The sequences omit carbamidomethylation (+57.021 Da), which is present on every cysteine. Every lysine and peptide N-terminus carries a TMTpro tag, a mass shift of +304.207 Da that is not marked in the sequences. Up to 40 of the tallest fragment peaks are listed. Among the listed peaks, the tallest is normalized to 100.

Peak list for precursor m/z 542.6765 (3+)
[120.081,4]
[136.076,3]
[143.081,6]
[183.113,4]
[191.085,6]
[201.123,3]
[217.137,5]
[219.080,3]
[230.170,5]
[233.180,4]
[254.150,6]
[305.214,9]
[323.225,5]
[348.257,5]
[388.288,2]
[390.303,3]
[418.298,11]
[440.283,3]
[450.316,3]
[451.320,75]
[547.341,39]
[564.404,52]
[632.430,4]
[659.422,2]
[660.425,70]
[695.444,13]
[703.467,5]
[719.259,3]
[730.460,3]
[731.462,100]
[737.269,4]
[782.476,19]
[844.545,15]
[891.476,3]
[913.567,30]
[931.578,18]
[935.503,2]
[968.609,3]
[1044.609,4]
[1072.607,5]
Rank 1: LELALSMIK
Confidence: 99%
Not ruled out: n/a
Formula: C62[13C]14H134N12[15N]4O19S; Theoretical neutral mass: 1625.0083 Da; Mass error: -0.4 ppm; Bonds covered: 8 of 8; Protein's organism: Rattus norvegicus
Peaks accounted for: 731.46 -> b4+, 451.32 -> y1+, 660.43 -> b3+, 564.40 -> y2+, 547.34 -> b2+, 913.57 -> b6-H2O+, 782.48 -> y4+, 931.58 -> b6+, 844.55 -> b5+, 695.44 -> y3+, 418.30 -> b1+, 305.21 -> tag ion, 191.09 -> int SM-CO, 703.47 -> a4+, 632.43 -> a3+, 183.11 -> int LS-H2O, 1044.61 -> b7-H2O+, 201.12 -> int LS, 219.08 -> int SM, 390.30 -> a1+

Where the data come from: The sample derives from Rattus norvegicus. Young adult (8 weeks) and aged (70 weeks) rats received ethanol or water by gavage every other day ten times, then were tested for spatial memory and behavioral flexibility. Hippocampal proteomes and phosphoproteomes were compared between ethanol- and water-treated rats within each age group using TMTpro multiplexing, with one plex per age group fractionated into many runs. Sample details: material: hippocampus; time: aged (70 weeks old at start); tmt mix: ethanol gavage and water gavage rats; fraction: 22. Digestion protease: trypsin. The measurements were made on Q Exactive HF.